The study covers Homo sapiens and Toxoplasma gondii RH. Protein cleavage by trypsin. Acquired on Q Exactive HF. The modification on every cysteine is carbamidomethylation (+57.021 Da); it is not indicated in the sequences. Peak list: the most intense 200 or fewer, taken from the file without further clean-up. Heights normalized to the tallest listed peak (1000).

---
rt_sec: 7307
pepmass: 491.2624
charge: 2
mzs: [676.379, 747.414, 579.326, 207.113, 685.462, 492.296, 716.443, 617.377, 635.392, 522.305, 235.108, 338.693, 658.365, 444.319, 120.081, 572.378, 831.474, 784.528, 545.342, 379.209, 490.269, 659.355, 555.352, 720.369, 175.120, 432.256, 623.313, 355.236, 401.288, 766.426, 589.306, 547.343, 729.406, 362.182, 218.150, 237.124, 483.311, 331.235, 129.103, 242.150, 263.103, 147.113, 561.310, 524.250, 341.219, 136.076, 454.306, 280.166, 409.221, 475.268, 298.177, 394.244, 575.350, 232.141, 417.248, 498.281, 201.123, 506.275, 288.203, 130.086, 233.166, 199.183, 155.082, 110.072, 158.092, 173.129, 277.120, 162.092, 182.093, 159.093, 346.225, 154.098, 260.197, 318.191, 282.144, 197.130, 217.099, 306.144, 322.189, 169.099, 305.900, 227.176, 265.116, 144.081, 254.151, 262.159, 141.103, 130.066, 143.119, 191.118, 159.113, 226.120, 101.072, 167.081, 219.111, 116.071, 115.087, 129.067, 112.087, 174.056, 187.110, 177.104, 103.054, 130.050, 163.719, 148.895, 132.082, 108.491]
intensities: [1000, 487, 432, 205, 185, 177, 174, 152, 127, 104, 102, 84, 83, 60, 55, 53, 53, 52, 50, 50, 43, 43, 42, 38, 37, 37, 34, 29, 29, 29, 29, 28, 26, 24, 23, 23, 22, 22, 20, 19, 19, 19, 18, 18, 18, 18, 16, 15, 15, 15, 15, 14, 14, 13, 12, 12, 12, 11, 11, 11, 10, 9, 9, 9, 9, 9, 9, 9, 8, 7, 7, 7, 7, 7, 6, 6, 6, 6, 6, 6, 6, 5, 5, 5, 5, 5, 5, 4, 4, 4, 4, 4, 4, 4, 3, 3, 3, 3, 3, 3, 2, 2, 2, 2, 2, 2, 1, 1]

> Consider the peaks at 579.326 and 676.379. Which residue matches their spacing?
Spacing 97.053 -> proline (P), residue mass 97.053.

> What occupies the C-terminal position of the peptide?
R, arginine.

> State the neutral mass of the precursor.
980.510 Da [(m/z − 1.00728) × 2].

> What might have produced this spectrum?
SFAPSLFGR [99%]

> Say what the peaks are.
imm. R-NH3 112.09
imm. F 120.08
int(AP-CO) 141.10
y1-NH3 158.09
int(AP) 169.10
int(SL-CO) 173.13
y1 175.12
int(SL) 201.12
a2 207.11
b2-H2O 217.10
y2 232.14
b2 235.11
int(PSL-H2O) 280.17
int(PSL) 298.18
b3 306.14
y6^2+ 338.69
y3-NH3 362.18
y3 379.21
y4-NH3 475.27
y5-H2O 561.31
y5 579.33
y6-H2O 658.37
y6-NH3 659.36
y6 676.38
y7-H2O 729.41
y7 747.41

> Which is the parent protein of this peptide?
DNA helicase (BN1205_070150, A0A125YPL0, Toxoplasma gondii), residues 579 to 587.

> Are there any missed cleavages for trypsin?
None present.

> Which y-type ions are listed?
y1, y2, y3, y5, y6 and y7.

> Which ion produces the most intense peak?
Peak m/z 676.379 -> y6: the last 6 residues (PSLFGR), charge 1+.